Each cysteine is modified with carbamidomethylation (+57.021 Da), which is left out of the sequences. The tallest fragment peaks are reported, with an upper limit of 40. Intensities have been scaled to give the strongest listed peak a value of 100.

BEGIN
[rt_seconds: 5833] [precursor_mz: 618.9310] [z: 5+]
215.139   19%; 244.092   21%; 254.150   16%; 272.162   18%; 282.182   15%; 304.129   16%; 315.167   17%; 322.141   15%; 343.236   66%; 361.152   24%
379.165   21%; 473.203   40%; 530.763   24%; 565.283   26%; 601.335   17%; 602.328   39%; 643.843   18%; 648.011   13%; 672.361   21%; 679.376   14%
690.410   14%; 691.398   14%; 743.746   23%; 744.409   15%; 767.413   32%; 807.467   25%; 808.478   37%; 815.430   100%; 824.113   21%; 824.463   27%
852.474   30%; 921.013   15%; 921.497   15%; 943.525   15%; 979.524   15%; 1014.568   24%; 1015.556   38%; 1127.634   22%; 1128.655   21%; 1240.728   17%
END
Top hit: ADGYTLGLATVSTHGTAPHLLAKPPYDPVK 90%
Elemental formula: C141H220N36O42
Theoretical neutral mass: 3089.6186 Da
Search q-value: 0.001
Protein match: Extra-cytoplasmic solute receptor (Bug) (bug, Q1LEX3)
Annotated peaks: y3 (343.236); y7 (815.430); y8 (943.525); y9 (1014.568); y10 (1127.634); y11 (1240.728); y16^2 (852.474); y17^2 (921.013); y18^3 (648.011); y21^3 (743.746); y22^3 (767.413); b3 (244.092); b25^3 (824.113); internal TL (215.139); internal TLG-18 (254.150); internal TLG (272.162); internal GYT-18 (304.129); internal GYT (322.141); internal PPYD (473.203)

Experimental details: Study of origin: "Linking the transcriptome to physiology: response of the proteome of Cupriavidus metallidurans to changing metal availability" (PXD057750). Organism of origin: Cupriavidus metallidurans CH34. The sample: medium: Tris-buffered mineral salt medium with sodium gluconate. enzyme=trypsin. Tandem mass spectra were obtained on Orbitrap Exploris 480 by means of HCD fragmentation.